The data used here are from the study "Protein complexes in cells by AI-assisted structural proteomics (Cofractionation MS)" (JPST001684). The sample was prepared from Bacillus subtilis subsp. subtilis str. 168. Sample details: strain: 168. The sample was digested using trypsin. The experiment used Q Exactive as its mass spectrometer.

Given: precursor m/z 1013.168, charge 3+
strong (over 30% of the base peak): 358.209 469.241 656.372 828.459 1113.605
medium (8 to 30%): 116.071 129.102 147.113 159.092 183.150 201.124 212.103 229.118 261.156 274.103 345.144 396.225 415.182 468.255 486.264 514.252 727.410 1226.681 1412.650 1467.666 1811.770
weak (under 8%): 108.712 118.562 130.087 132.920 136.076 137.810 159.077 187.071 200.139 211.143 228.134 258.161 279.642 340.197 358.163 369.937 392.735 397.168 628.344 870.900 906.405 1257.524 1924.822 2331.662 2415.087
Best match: VEEGVVYNHDDPISADAIVWTAGIQPNK
Confidence: 0.99
Elemental formula: C135H205N35O45
Monoisotopic mass: 3036.4829 Da
Bonds covered: 16 of 27
Protein: NADH dehydrogenase-like protein YutJ (yutJ, O32117)
Protein positions: 210-237
Observed mass: 3036.482 Da
Stretches of unproven order: V1-E2, V6-D11, P12-I13, S14-D16, V19-W20, G23-I24
Assigned peaks: 129.102 (y1-H2O+), 130.087 (y1-NH3+), 136.076 (imm Y), 147.113 (y1+), 159.077 (int. SA), 159.092 (imm W), 183.150 (int. PI-CO), 187.071 (int. EG), 201.124 (a2+), 211.143 (int. PI), 212.103 (int. PN), 229.118 (b2+), 261.156 (y2+), 274.103 (int. SAD), 340.197 (y3-H2O+), 358.163 (b3+), 358.209 (y3+), 396.225 (int. GIQP), 397.168 (b4-H2O+), 415.182 (b4+), 468.255 (y4-H2O+), 469.241 (y4-NH3+), 486.264 (y4+), 514.252 (b5+), 656.372 (y6+), 727.410 (y7+), 828.459 (y8+), 870.900 (b16++), 906.405 (b17++), 1113.605 (y10+), 1226.681 (y11+), 1257.524 (b11+), 1467.666 (b13+)